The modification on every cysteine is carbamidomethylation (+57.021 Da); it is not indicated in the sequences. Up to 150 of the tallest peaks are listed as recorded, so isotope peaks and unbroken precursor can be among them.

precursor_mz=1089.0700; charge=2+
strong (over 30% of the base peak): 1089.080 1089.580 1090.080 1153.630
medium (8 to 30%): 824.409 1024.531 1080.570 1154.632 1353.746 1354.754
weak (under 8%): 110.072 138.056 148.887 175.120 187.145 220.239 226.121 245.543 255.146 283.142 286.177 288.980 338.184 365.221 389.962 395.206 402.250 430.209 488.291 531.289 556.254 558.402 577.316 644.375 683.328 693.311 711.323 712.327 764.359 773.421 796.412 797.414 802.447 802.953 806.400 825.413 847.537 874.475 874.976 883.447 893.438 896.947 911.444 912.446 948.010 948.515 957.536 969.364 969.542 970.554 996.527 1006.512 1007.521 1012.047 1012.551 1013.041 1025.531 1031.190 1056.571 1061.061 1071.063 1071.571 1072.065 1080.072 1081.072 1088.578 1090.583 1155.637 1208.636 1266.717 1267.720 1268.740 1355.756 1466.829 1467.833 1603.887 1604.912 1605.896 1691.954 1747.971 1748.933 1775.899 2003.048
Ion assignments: 175.120 [y1] | 402.250 [y3] | 531.289 [y4] | 644.375 [y5] | 773.421 [y6] | 969.542 [y8] | 1056.571 [y9] | 1153.630 [y10] | 577.316 [y10++] | 1266.717 [y11] | 1353.746 [y12] | 1466.829 [y13] | 1603.887 [y14] | 802.447 [y14++] | 874.475 [y16++] | 948.010 [y17++] | 1012.047 [y19++] | 283.142 [b4] | 430.209 [b5] | 711.323 [b8] | 824.409 [b9] | 911.444 [b10] | 1024.531 [b11] | 1775.899 [b18] | 2003.048 [b20] | 556.254 [b7-H2O] | 693.311 [b8-H2O] | 806.400 [b9-H2O] | 893.438 [b10-H2O] | 1006.512 [b11-H2O] | 255.146 [a4] | 683.328 [a8] | 796.412 [a9] | 883.447 [a10] | 996.527 [a11] | 1080.072 [prec-H2O++] | 1089.080 [prec++] | 226.121 [PGA internal] | 338.184 [SHL internal] | 395.206 [GSHL internal] | 110.072 [Imm-H] | 712.327 [b8 isotope] | 797.414 [a9 isotope] | 802.953 [y14++ isotope] | 825.413 [b9 isotope] | 874.976 [y16++ isotope] | 912.446 [b10 isotope] | 948.515 [y17++ isotope] | 970.554 [y8 isotope] | 1007.521 [b11-H2O isotope] | 1012.551 [y19++ isotope] | 1025.531 [b11 isotope] | 1080.570 [prec-H2O++ isotope] | 1081.072 [prec-H2O++ 2nd isotope] | 1089.580 [prec++ isotope] | 1090.080 [prec++ 2nd isotope] | 1090.583 [prec++ 3rd isotope] | 1154.632 [y10 isotope] | 1155.637 [y10 2nd isotope] | 1267.720 [y11 isotope] | 1354.754 [y12 isotope] | 1355.756 [y12 2nd isotope] | 1467.833 [y13 isotope]
Ranking:
* GPGAFGSHLSLPSPVELEQVR - probable
Modified residues: none
Molecular formula: C97H153N27O30
Calculated monoisotopic mass: 2176.1277 Da
Precursor error: -1.0 ppm
Intensity explained: 94%
From protein: Ras and Rab interactor 1 (RIN1, Q13671)
Residues the ladder does not order: G1-P2, G3-A4, G6-S7, P14-V15, Q19-V20

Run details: Species: Homo sapiens. Dissociation method: HCD.